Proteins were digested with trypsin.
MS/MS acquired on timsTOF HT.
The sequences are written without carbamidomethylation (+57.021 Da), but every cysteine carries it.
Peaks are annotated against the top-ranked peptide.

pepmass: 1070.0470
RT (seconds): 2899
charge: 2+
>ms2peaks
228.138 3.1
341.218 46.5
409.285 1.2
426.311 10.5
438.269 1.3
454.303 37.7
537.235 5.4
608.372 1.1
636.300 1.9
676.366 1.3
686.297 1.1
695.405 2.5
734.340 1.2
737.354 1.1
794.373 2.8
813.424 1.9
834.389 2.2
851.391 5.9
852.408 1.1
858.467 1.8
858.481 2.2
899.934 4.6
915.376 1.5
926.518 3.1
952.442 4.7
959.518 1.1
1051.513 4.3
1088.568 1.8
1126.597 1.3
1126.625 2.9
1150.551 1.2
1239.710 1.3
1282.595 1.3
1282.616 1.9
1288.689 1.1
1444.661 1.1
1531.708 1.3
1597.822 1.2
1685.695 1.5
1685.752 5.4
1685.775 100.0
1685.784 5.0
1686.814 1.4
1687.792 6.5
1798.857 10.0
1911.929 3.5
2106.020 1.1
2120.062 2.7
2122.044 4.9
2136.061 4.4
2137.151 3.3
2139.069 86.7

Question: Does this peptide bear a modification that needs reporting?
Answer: No, none.

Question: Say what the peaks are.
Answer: 228.14 -> b2, 341.22 -> b3, 426.31 -> a4, 438.27 -> int(NLIP), 454.30 -> b4, 537.24 -> y5, 608.37 -> b6, 636.30 -> y6, 695.41 -> b7, 737.35 -> y7, 794.37 -> y8, 834.39 -> y17-H2O^2, 851.39 -> y9, 858.47 -> b8, 899.93 -> y18^2, 952.44 -> y10, 959.52 -> b9, 1051.51 -> y11, 1088.57 -> b10, 1288.69 -> b12, 1444.66 -> y14, 1531.71 -> y15, 1685.78 -> y17, 1798.86 -> y18, 1911.93 -> y19, 2139.07 -> precursor

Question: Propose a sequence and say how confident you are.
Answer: LNLIPGSYTEVTGGTVSMDGK (prob. 0.99)

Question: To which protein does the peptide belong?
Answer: Uncharacterized protein (D1631_05000, A0A3M7TE44), residues 301 to 321; the same sequence is also encoded elsewhere (other genes: 1).